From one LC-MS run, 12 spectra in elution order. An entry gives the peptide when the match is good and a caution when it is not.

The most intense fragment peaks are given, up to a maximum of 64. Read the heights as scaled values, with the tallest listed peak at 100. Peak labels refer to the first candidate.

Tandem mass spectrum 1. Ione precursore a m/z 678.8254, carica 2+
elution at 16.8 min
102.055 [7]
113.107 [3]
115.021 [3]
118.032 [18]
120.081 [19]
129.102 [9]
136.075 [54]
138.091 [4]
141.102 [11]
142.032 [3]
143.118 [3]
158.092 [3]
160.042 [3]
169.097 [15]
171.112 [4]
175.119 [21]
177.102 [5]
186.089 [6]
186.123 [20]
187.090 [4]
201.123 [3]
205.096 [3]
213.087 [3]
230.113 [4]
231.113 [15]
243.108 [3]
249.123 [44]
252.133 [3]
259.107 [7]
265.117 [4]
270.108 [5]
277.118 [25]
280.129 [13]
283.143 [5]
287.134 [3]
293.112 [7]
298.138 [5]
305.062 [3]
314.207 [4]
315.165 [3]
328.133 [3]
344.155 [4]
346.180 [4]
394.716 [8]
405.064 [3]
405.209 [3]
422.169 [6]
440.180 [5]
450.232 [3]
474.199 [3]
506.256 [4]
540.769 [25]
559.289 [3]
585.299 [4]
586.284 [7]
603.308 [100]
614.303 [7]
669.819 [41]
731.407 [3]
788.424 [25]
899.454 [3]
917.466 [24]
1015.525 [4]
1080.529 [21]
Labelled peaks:
175.119: y1 +R
405.209: y3 +TE
506.256: y4 +T
603.308: y5 +P
788.424: y6 +K[Carbamidomethyl]
394.716: y6++
917.466: y7 +E
1080.529: y8 +Y
540.769: y8++
614.303: y9++ +F
277.118: b2 +EF
440.180: b3 +Y
158.092: y1-NH3
287.134: y2-NH3
585.299: y5-H2O
586.284: y5-NH3
899.454: y7-H2O
450.232: y7-H2O++
259.107: b2-H2O
422.169: b3-H2O
102.055: a1
249.123: a2
669.819: parent-H2O++
265.117: internal-YE-CO
293.112: internal-YE
315.165: internal-EK[Carbamidomethyl]
120.081: immonium F
136.075: immonium Y
Ranking:
1) EFYEK[Carbamidomethyl]PTTER | moderate

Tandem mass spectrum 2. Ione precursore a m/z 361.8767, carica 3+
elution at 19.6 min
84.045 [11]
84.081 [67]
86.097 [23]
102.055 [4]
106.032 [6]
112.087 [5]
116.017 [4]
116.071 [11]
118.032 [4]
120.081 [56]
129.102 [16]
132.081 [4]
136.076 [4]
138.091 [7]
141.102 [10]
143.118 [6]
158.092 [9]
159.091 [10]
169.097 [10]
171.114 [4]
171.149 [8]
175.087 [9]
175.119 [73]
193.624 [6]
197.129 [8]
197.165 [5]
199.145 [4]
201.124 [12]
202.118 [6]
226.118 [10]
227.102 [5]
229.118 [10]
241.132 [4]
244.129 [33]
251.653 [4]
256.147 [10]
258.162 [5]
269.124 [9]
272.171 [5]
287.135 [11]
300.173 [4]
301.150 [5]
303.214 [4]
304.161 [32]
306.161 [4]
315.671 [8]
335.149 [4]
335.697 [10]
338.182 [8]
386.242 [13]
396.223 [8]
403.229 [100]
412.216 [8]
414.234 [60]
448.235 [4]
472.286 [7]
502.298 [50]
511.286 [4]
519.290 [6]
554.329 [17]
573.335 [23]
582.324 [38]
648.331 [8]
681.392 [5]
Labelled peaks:
175.119: y1 +R
304.161: y2 +E
403.229: y3 +V
202.118: y3++
502.298: y4 +V
251.653: y4++
573.335: y5 +A
335.697: y6++ +P
244.129: b2 +KD
301.150: b3 +G
414.234: b4 +I
511.286: b5 +P
256.147: b5++
582.324: b6 +A
681.392: b7 +V
158.092: y1-NH3
287.135: y2-NH3
226.118: b2-H2O
227.102: b2-NH3
396.223: b4-H2O
386.242: a4
554.329: a6
141.102: internal-PA-CO
143.118: internal-GI-CO
169.097: internal-PA
171.114: internal-GI
171.149: internal-VV-CO
199.145: internal-VV
201.124: internal-VE-CO
229.118: internal-VE
84.045: immonium E-H2O
84.081: immonium K-NH3
86.097: immonium L/I
102.055: immonium E
112.087: immonium R-NH3
Ranking:
1) KDGIPAVVER | very strong
Modified residues: none; Chemical formula: C47H82N14O15; Explained intensity: 75%; Cleavages seen: 8 of 9; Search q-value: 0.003; Order taken from the database: K1-D2

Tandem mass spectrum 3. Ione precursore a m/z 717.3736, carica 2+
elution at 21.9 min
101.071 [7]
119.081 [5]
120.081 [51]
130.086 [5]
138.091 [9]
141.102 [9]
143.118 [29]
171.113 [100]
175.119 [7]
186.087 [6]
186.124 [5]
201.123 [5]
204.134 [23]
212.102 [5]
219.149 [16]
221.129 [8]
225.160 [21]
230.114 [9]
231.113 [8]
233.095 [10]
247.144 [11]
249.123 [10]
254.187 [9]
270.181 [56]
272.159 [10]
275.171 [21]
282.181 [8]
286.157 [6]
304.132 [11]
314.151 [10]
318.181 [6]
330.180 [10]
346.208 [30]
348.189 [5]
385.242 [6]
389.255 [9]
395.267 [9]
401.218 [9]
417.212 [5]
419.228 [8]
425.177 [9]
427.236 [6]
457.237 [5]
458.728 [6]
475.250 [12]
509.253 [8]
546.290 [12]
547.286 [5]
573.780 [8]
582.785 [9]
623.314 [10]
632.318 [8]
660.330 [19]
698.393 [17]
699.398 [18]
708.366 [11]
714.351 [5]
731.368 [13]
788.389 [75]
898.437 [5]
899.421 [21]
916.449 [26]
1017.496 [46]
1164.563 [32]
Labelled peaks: no ion series assigned
Ranking: no confident match

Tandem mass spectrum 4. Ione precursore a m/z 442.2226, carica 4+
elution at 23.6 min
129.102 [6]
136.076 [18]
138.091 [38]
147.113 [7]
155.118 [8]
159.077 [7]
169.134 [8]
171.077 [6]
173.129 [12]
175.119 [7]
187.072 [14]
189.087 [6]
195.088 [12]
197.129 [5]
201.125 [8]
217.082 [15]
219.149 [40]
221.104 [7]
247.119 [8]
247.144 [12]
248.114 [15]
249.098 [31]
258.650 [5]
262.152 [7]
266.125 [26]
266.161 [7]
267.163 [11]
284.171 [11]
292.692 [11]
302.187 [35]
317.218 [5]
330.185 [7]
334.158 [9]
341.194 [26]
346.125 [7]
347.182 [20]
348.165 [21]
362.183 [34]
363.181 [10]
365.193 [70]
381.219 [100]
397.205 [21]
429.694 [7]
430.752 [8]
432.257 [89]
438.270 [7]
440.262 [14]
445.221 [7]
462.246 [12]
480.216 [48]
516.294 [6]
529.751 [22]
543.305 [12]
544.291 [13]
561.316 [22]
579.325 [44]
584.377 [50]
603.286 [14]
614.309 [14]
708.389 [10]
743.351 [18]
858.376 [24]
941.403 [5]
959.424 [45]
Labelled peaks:
147.113: y1 +K
284.171: y2 +H
341.194: y3 +G
440.262: y4 +V
959.424: y8
480.216: y8++
529.751: y9++ +V
603.286: y10++ +F
266.125: b2 +QH
365.193: b3 +V
462.246: b4 +P
561.316: b5 +V
708.389: b6 +F
129.102: y1-H2O
266.161: y2-H2O
248.114: b2-H2O
249.098: b2-NH3
347.182: b3-H2O
348.165: b3-NH3
445.221: b4-NH3
543.305: b5-H2O
544.291: b5-NH3
Ranking:
1) QHVPVFVSDEM[Carbamidomethyl]VGHK | very weak
2) QHVPVFVSDE[Carbamidomethyl]MVGHK | very weak
3) QHVPVFVSD[Carbamidomethyl]EMVGHK | very weak

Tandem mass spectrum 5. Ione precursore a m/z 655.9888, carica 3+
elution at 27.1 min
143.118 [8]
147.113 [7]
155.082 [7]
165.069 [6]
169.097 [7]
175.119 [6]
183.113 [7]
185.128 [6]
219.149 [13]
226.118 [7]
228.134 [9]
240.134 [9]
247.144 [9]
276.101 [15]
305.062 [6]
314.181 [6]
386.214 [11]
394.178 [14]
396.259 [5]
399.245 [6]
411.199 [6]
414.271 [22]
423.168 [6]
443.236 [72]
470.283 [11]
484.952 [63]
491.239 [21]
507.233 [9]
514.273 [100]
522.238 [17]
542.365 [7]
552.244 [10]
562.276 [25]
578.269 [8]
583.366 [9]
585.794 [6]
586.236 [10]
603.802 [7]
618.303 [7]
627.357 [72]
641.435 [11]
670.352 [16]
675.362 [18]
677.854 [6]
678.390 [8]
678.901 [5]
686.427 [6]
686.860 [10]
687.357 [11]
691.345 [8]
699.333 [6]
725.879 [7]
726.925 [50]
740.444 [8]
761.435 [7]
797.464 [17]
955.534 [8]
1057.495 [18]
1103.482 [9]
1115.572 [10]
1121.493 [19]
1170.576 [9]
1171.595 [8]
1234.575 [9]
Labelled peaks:
175.119: y1 +R
491.239: y5
562.276: y6 +A
675.362: y7 +I
247.144: b2 +VF
394.178: b3 +M[Oxidation]
522.238: b4 +Q
1121.493: b10
386.214: y8-NH3++
1171.595: y12-H2O
1057.495: b10-CH4SO
1103.482: b10-H2O
219.149: a2
Ranking:
1) VFM[Oxidation]QPASE[Carbamidomethyl]GTGIIAGGAMR | very weak

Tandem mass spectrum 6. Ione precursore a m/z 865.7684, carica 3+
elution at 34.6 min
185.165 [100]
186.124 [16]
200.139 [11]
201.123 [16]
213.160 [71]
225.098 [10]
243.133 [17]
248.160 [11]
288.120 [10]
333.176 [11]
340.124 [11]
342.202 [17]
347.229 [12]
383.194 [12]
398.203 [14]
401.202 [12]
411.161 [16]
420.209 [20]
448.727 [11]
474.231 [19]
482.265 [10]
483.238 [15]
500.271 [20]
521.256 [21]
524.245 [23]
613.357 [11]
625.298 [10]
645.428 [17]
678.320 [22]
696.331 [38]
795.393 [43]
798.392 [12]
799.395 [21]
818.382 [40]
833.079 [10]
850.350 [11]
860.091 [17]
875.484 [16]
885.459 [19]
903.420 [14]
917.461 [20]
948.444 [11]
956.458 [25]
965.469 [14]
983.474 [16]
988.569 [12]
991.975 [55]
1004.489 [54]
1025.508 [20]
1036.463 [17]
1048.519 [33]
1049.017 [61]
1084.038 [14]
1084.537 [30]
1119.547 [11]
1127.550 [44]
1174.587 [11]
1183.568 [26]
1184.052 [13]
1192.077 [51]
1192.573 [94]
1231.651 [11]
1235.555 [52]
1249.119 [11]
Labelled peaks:
248.160: y2 +TK
347.229: y3 +V
645.428: y5 +LK[Carbamidomethyl]
875.484: y7 +DD
988.569: y8 +I
1231.651: y11 +GAD
799.395: y14++ +HND
956.458: y17++ +NAE
991.975: y18++ +A
1048.519: y19++ +I
1084.038: y20++ +A
1127.550: y21++ +S
1192.077: y22++ +E
213.160: b2 +VL
342.202: b3 +E
500.271: b5 +SA
613.357: b6 +I
1183.568: y22-NH3++
482.265: b5-H2O
185.165: a2
860.091: parent-NH3+++
201.123: internal-VT
243.133: internal-LE
288.120: internal-ESA
401.202: internal-LESA
1049.017: y19++ iso1
1084.537: y20++ iso1
1192.573: y22++ iso1
Ranking:
1) VLESAIANAEHNDGADIDDLK[Carbamidomethyl]VTK | moderate

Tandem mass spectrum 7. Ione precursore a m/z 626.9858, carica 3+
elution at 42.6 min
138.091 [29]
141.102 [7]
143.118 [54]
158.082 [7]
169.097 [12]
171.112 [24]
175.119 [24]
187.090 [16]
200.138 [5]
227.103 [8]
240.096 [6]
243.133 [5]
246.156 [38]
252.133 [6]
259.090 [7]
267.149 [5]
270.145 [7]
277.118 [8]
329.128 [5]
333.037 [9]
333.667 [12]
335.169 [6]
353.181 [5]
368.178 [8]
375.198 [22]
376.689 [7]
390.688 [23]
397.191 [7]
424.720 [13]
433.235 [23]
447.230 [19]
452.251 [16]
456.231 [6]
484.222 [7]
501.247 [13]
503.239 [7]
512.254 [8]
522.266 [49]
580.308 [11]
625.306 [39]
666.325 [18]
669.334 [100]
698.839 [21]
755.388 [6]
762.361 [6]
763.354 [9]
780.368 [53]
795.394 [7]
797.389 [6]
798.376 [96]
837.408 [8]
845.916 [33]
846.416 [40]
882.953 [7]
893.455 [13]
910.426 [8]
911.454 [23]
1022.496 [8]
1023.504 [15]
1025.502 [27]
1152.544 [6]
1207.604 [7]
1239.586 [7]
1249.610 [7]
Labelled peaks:
243.133: b2 +EL
666.325: b5 +EFF
910.426: b7 +FP
1023.504: b8 +I
698.839: b11++ +KNM
755.388: b12++ +L
Ranking:
1) ELEFFFPIKNMLYST | very weak
2) LFIDDTAGISPSEMRAR | very weak

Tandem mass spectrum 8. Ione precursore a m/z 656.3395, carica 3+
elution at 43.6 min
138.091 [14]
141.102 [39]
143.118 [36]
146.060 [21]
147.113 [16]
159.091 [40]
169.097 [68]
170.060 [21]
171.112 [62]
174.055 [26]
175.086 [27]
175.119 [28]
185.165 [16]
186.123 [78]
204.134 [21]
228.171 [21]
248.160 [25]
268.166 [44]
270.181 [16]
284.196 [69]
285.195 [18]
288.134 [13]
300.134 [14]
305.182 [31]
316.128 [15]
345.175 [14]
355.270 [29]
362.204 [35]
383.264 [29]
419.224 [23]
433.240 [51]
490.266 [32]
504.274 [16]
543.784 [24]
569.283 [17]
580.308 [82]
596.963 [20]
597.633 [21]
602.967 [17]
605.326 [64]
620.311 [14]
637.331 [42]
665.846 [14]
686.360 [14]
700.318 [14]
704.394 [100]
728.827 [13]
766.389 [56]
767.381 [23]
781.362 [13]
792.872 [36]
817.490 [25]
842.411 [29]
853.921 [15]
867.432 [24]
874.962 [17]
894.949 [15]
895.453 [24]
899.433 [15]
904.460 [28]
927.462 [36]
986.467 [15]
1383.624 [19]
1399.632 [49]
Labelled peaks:
204.134: y1 +K[Carbamidomethyl]
792.872: y14++
842.411: y15++ +V
927.462: y17++ +GL
171.112: b2 +IG
284.196: b3 +L
383.264: b4 +V
186.123: y1-H2O
143.118: a2
355.270: a4
Ranking:
1) IGLVSISDRASSGIYEDK[Carbamidomethyl] | very weak
2) VALVLDASGSMNSQYAKGR | very weak
3) IGLVSISDRASSGIYE[Carbamidomethyl]DK | very weak
4) IGLVSISDRASSGIYED[Carbamidomethyl]K | very weak

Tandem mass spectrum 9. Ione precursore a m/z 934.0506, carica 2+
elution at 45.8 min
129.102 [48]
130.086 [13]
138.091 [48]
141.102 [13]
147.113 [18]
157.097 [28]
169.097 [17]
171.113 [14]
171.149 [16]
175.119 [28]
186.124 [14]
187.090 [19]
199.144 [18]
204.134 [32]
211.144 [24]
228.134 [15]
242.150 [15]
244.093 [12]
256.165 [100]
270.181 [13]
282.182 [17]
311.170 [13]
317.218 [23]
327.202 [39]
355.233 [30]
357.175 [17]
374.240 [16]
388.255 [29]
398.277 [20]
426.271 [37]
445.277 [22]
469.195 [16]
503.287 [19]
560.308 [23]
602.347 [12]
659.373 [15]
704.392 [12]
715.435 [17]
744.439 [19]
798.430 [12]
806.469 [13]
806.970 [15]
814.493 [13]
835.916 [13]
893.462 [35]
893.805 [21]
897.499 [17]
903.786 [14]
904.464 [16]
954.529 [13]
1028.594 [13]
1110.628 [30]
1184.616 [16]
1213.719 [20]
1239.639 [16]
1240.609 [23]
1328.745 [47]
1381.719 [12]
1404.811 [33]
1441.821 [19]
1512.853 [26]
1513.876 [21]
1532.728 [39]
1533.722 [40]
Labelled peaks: no ion series assigned
Ranking: no peptide assigned

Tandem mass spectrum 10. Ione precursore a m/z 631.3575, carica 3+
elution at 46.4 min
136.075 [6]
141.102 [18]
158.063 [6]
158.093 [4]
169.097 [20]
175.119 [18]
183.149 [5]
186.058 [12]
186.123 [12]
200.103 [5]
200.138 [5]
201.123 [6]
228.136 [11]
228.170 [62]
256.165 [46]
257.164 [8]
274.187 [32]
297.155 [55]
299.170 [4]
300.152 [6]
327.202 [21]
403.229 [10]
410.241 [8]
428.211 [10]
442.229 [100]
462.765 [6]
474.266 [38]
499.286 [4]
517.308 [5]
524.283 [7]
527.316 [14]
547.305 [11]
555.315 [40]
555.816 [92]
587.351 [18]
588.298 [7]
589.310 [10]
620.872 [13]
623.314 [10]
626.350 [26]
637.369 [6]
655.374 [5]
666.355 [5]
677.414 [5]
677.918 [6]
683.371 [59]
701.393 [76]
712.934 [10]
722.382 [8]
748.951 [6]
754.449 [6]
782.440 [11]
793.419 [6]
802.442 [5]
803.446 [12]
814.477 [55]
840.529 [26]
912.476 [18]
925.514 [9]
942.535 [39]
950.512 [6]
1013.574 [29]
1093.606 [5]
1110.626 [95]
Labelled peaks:
175.119: y1 +R
274.187: y2 +V
403.229: y3 +E
474.266: y4 +A
587.351: y5 +I
701.393: y6 +N
814.477: y7 +I
942.535: y8 +Q
1013.574: y9 +A
1110.626: y10 +P
555.816: y10++
256.165: b2 +[Carbamidomethyl]-VV
327.202: b3 +A
442.229: b4 +D
555.315: b5 +I
626.350: b6 +A
683.371: b7 +G
782.440: b8 +V
158.093: y1-NH3
925.514: y8-NH3
462.765: y8-H2O++
1093.606: y10-NH3
547.305: y10-NH3++
228.170: a2
527.316: a5
655.374: a7
754.449: a8
141.102: internal-PA-CO
169.097: internal-PA
200.103: internal-AQ
200.138: internal-IN-CO
228.136: internal-IN
297.155: internal-PAQ
299.170: internal-NIA
300.152: internal-ADI
410.241: internal-PAQI
428.211: internal-NIAE
524.283: internal-PAQIN
637.369: internal-PAQINI
Ranking:
1) [Carbamidomethyl]-VVADIAGVPAQINIAEVR | moderate

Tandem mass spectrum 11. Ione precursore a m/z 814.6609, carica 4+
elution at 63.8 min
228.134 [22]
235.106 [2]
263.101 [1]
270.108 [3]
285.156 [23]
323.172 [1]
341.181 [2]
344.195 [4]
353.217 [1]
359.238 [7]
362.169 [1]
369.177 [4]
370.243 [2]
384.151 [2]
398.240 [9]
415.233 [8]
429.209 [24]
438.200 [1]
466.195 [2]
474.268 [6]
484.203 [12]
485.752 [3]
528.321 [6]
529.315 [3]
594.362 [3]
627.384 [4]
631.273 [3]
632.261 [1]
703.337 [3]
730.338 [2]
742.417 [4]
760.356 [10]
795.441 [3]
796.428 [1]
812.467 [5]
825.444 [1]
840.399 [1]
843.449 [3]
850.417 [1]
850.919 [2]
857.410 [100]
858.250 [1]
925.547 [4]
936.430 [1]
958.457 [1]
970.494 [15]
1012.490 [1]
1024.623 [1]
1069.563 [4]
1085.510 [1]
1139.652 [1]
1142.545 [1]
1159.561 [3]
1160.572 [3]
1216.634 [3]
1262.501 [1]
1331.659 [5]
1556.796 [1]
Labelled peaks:
359.238: y3 +AIR
474.268: y4 +D
703.337: y6 +ND
760.356: y7 +G
857.410: y8 +P
429.209: y8++
970.494: y9 +I
485.752: y9++
1069.563: y10 +V
1216.634: y11 +F
1331.659: y12 +D
850.417: y16++
228.134: b2 +NL
285.156: b3 +G
398.240: b4 +I
594.362: b6 +PV
812.467: b8 +FA
925.547: b9 +I
1024.623: b10 +V
1139.652: b11 +D
1556.796: b15
795.441: b8-NH3
370.243: a4
235.106: internal-DF-CO
263.101: internal-DF
270.108: internal-PDG
344.195: internal-PVF
362.169: internal-VDF
369.177: internal-PDGV
384.151: internal-PGND
415.233: internal-PVFA
484.203: internal-PDGVD
528.321: internal-PVFAI
627.384: internal-PVFAIV
631.273: internal-PDGVDF
850.919: y16++ iso1
Ranking:
1) NLGIPVFAIVDTNSDPDGVDFVIPGNDDAIR | very strong
Modified residues: none; Chemical formula: C144H223N37O49; Explained intensity: 88%; Cleavages seen: 18 of 30; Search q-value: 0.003; Order taken from the database: N1-L2, P5-V6, F7-A8, T12-D15, P16-V19, N26-D27, A29-R31

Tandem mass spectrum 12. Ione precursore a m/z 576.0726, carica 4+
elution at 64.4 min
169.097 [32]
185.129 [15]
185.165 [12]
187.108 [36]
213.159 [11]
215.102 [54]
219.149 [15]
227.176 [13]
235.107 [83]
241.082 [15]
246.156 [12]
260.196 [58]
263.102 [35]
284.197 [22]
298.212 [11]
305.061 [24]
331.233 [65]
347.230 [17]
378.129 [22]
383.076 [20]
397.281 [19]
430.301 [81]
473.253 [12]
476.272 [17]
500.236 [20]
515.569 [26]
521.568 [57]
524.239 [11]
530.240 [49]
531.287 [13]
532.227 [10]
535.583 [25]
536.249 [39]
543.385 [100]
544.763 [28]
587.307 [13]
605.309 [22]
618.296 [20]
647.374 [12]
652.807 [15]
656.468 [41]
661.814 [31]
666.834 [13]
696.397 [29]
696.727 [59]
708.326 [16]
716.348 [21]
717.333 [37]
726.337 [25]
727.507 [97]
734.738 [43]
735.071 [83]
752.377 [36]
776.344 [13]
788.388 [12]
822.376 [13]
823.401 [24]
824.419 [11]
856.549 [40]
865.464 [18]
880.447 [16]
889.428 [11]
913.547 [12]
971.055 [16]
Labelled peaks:
260.196: y2 +LK
331.233: y3 +A
430.301: y4 +V
543.385: y5 +L
656.468: y6 +L
727.507: y7 +A
856.549: y8 +E
647.374: y17+++
696.397: y18+++ +F
734.738: y19+++ +D
215.102: b2 +VD
823.401: b14++
187.108: a2
284.197: internal-LVA
298.212: internal-ALL
378.129: internal-DFD
397.281: internal-ALLV
696.727: y18+++ iso1
735.071: y19+++ iso1
Ranking:
1) VDFDADK[Carbamidomethyl]LKENLEALLVALK | very weak
2) VDFDADKLK[Carbamidomethyl]ENLEALLVALK | very weak
3) VDFDADKLKE[Carbamidomethyl]NLEALLVALK | very weak
4) VDFDAD[Carbamidomethyl]KLKENLEALLVALK | very weak

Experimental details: Experimental condition: method: data-dependent acquisition. The peptides result from digestion with trypsin. The experiment used HCD for fragmentation.